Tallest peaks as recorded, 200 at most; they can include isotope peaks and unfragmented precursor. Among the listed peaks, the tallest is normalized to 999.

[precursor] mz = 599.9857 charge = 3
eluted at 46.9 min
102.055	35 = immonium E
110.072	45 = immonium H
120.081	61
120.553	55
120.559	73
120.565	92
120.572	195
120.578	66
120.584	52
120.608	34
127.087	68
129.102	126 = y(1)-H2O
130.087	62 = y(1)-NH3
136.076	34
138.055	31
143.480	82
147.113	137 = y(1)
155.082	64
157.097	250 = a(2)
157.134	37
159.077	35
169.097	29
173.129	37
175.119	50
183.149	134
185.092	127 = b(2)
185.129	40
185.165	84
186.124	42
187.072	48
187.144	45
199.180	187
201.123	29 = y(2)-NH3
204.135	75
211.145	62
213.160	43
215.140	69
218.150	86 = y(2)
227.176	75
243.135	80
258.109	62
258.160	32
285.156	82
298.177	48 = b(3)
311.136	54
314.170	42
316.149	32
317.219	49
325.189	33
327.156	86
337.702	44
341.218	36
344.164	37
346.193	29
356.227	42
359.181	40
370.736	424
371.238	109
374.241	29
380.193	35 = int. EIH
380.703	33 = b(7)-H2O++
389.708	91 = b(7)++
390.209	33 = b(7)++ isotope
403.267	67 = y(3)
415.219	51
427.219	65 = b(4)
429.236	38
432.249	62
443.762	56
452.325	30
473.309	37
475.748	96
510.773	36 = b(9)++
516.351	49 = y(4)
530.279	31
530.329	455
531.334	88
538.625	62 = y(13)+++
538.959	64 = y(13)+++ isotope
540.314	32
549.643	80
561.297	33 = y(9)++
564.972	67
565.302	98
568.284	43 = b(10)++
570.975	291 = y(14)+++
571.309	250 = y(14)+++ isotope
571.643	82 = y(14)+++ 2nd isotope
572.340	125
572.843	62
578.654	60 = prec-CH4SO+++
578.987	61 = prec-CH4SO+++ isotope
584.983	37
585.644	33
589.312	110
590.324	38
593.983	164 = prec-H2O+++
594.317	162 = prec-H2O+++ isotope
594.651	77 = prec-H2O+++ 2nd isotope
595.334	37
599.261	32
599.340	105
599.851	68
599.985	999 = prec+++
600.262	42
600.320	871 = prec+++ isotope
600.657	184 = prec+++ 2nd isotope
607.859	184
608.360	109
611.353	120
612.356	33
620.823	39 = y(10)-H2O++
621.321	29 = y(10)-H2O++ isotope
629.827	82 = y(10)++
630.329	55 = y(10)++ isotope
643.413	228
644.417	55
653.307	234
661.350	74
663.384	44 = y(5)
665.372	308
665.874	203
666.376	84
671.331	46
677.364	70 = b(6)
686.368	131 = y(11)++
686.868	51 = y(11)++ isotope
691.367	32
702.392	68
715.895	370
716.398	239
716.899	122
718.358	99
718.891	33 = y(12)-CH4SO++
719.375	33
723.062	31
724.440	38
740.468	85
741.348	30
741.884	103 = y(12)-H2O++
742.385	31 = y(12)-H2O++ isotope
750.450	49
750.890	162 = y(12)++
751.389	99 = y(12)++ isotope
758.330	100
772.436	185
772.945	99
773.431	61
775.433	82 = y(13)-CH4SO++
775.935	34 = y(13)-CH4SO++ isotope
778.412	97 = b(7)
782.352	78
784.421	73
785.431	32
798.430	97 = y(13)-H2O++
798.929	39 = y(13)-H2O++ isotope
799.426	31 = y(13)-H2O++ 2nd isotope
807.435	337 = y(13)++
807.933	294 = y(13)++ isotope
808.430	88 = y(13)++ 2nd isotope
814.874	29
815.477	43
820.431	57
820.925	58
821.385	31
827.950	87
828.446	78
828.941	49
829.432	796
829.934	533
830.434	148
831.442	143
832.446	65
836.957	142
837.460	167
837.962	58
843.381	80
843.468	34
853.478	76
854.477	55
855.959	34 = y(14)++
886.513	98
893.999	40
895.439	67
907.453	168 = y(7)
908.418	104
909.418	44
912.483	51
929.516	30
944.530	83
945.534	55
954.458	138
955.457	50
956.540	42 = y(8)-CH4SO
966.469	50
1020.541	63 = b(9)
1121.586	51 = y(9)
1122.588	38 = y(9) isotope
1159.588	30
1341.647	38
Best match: SPLEIHTIEDM[+15.9949]IK[+57.0215]AK, 90%
Modified residues: oxidation on M11 and carbamidomethylation on K13; Chemical formula: C78H132N20O26S; Monoisotopic mass: 1796.9342 Da; Precursor mass error: +0.6 ppm; Protein match: Condensin complex subunit dpy-26 (dpy-26, G5EGE9); Position in protein: 77-91; Taxon: Caenorhabditis elegans; Observed mass: 1796.935 Da; Order not shown by the fragments: none

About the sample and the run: The analysed material came from Caenorhabditis elegans. Peptides were generated by digestion with trypsin. Data acquired on Orbitrap Ascend.